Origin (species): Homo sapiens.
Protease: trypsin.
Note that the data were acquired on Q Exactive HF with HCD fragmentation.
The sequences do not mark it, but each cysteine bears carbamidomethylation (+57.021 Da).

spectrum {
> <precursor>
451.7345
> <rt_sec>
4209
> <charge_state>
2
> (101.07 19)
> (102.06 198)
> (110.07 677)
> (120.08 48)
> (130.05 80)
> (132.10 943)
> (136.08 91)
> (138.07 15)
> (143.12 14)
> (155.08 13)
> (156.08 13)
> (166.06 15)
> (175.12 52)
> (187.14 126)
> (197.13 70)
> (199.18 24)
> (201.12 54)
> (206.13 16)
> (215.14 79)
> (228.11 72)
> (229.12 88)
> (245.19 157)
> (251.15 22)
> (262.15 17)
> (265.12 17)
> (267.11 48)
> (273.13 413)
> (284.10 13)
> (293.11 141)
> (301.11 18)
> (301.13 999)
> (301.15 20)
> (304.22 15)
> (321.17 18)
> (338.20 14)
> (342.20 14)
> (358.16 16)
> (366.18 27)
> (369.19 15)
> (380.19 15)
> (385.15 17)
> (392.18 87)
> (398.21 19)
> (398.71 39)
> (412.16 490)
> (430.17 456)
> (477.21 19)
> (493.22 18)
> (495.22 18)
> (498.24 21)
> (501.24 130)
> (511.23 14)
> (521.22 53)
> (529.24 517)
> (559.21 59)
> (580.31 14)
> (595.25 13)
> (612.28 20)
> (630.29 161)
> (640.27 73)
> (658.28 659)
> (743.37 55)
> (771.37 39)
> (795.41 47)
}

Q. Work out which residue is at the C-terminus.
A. L/I, that is, leucine or isoleucine.

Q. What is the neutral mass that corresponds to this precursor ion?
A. 901.454 Da, where the mass equals 2 times (m/z − 1.00728).

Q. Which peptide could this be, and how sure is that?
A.
  HYEVEIL (95%)

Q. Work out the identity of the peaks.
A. 132.10 is y1 +L; 245.19 is y2 +I; 301.13 is b2 +HY; 430.17 is b3 +E; 529.24 is b4 +V; 658.28 is b5 +E; 771.37 is b6 +I; 412.16 is b3-H2O; 511.23 is b4-H2O; 640.27 is b5-H2O; 273.13 is a2; 501.24 is a4; 630.29 is a5; 743.37 is a6; 201.12 is int. EV-CO; 229.12 is int. EV; 265.12 is int. YE-CO; 293.11 is int. YE; 342.20 is int. VEI; 358.16 is int. EVE; 392.18 is int. YEV; 521.22 is int. YEVE; 102.06 is imm E; 110.07 is imm H; 136.08 is imm Y

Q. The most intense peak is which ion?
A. The ion b2 gives the peak at m/z 301.13; it corresponds to the first 2 residues (HY), charge 1+.